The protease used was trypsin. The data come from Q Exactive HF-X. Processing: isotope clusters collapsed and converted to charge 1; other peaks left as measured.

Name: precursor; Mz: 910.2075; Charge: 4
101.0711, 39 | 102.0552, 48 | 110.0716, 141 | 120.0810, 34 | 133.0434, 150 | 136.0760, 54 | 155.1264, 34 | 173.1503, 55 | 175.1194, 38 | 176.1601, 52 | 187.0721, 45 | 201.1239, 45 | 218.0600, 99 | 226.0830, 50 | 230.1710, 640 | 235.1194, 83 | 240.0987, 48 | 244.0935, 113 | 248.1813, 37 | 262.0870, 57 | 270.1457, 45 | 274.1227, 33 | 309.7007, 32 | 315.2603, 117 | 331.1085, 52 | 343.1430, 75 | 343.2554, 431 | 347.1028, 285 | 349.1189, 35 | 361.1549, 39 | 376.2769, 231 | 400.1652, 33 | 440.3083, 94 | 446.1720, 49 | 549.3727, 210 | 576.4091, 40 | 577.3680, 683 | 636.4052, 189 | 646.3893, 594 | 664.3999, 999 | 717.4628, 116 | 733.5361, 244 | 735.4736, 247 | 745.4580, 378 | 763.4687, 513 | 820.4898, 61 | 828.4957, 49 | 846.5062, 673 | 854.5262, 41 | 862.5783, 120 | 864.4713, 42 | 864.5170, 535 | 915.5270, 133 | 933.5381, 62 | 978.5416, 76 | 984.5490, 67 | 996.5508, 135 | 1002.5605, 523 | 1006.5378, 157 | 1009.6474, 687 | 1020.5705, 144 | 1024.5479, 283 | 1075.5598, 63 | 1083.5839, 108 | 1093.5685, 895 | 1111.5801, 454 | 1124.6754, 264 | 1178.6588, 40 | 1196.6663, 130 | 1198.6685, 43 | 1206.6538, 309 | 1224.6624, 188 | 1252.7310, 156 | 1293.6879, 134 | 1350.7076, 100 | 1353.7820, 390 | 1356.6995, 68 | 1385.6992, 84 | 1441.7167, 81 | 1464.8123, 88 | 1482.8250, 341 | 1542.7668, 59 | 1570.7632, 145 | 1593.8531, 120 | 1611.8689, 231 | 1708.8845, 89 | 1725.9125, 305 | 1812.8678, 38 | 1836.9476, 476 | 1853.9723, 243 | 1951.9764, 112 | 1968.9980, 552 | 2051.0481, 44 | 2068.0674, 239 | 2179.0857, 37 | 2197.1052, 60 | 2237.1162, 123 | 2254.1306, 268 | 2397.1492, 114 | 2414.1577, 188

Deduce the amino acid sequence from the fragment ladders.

Given a precursor m/z of 910.2075 and a charge of 4+, the neutral mass equals 3636.801 Da.

y series, read from the C-terminus, starting from water plus a proton (19.018):
y1 376.2769: +357.2591 = K(+229.16)
y2 733.5361: +357.2592 = K(+229.16)
y3 862.5783: +129.0422 = E
y4 1009.6474: +147.0691 = F
y5 1124.6754: +115.0280 = D
y6 1252.7310: +128.0556 = Q
y7 1353.7820: +101.0510 = T
y8 1482.8250: +129.0430 = E
y9 1611.8689: +129.0439 = E
y10 1725.9125: +114.0436 = N
y11 1853.9723: +128.0598 = Q
y12 1968.9980: +115.0257 = D
y13 2068.0674: +99.0694 = V
y14 2197.1052: +129.0378 = E
y15 2254.1306: +57.0254 = G
y16 2414.1577: +160.0271 = C(+57.02)
Taking the last y ion from MH+ leaves 1223.65 = an open gap

b ladder (N-terminus first), start = proton (1.007):
b1 343.2554: +342.2481 = L/I with the terminal +229.16
b2 440.3083: +97.0529 = P
b3 577.3680: +137.0597 = H
b4 664.3999: +87.0319 = S
b5 763.4687: +99.0688 = V
b6 864.5170: +101.0483 = T
b7 1024.5479: +160.0309 = C(+57.02)
b8 1111.5801: +87.0322 = S
b9 1224.6624: +113.0823 = L/I
b11 1441.7167: +217.0543 = maybe C(+57.02) + G; order not shown
b12 1570.7632: +129.0465 = E

The peptide matched here is (+229.16)-LPHSVTC(+57.02)SLC(+57.02)GEVDQNEETQDFEK(+229.16)K(+229.16); its mass is calculated as 3636.801 Da. The masses do not tell L from I, so that choice is not read from the ladders.

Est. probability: 99%
Peak labels: immonium Q at 101.0711; immonium E at 102.0552; immonium H at 110.0716; immonium F at 120.0810; immonium C(cam) at 133.0434; GE internal at 187.0721; VT internal at 201.1239; C(+57.02)G internal at 218.0600; tag ion at 230.1710; PH internal at 235.1194; DQ internal at 244.0935; TC(+57.02) internal at 262.0870; LC(+57.02) internal at 274.1227; a1 at 315.2603; TC(+57.02)S-H2O internal at 331.1085; VTC(+57.02)-H2O internal at 343.1430; b1 at 343.2554; C(+57.02)GE internal at 347.1028; TC(+57.02)S internal at 349.1189; VTC(+57.02) internal at 361.1549; y1 at 376.2769; b2 at 440.3083; C(+57.02)GEV internal at 446.1720; a3 at 549.3727; b3 at 577.3680; a4 at 636.4052; b4-H2O at 646.3893; b4 at 664.3999; y2 at 733.5361; a5 at 735.4736; b5-H2O at 745.4580; b5 at 763.4687; b6-H2O at 846.5062; y3 at 862.5783; b6 at 864.5170; a7 at 996.5508; b7-H2O at 1006.5378; y4 at 1009.6474; b7 at 1024.5479; a8 at 1083.5839; b8-H2O at 1093.5685; b8 at 1111.5801; y5 at 1124.6754; a9 at 1196.6663; b9-H2O at 1206.6538; b9 at 1224.6624; y6 at 1252.7310; y7 at 1353.7820; b11 at 1441.7167; y8-H2O at 1464.8123; y8 at 1482.8250; a12 at 1542.7668; b12 at 1570.7632; y9-H2O at 1593.8531; y9 at 1611.8689; y10-NH3 at 1708.8845; y10 at 1725.9125; y11-NH3 at 1836.9476; y11 at 1853.9723; y12-NH3 at 1951.9764; y12 at 1968.9980; y13-NH3 at 2051.0481; y13 at 2068.0674; y14-H2O at 2179.0857; y14 at 2197.1052; y15-NH3 at 2237.1162; y15 at 2254.1306; y16-NH3 at 2397.1492; y16 at 2414.1577